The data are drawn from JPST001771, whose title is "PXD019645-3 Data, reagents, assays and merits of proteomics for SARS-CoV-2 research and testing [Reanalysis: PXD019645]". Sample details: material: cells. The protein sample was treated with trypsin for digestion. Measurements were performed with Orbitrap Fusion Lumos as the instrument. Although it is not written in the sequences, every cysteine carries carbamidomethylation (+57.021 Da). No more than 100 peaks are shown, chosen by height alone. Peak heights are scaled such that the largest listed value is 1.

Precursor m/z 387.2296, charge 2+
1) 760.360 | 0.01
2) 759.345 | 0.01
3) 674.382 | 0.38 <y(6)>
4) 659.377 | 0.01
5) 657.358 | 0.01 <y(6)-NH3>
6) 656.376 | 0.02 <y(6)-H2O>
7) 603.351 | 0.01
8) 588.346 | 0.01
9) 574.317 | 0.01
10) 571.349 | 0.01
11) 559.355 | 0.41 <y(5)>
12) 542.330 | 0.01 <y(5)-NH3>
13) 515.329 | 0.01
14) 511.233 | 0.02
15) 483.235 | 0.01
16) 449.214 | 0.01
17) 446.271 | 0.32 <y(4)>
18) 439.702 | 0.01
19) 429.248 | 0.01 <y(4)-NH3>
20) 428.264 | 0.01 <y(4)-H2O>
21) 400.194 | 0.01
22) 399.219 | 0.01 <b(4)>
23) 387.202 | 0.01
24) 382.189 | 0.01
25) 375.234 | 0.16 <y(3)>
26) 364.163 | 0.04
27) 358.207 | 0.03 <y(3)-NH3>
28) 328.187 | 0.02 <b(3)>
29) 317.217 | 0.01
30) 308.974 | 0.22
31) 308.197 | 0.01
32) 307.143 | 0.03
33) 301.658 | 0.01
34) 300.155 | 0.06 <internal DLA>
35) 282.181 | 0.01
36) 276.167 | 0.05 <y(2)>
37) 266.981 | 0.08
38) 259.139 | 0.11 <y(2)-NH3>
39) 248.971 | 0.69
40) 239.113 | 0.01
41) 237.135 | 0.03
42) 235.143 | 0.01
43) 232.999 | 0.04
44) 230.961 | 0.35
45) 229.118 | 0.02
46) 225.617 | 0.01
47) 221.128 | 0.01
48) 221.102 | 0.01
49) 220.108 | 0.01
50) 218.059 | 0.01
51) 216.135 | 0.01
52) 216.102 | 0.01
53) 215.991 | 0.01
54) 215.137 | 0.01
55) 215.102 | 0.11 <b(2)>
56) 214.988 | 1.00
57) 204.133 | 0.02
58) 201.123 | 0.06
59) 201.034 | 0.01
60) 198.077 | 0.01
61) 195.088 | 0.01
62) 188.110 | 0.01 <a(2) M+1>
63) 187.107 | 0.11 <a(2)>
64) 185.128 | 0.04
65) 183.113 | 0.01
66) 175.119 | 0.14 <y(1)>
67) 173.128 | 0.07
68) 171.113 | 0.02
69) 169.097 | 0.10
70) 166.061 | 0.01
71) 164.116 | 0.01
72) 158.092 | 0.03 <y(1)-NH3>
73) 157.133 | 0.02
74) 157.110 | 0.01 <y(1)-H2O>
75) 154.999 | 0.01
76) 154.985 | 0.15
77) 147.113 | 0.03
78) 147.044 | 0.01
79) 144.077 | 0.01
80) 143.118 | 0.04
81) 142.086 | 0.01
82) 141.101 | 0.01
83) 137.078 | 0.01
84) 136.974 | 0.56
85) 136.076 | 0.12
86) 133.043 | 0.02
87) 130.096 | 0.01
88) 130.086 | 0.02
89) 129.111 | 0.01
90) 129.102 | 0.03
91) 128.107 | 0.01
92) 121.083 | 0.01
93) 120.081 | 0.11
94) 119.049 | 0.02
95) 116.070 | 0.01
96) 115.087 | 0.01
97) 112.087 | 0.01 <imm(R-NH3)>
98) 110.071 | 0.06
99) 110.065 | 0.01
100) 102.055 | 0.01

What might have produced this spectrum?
{"VDLAVTR": 0.99}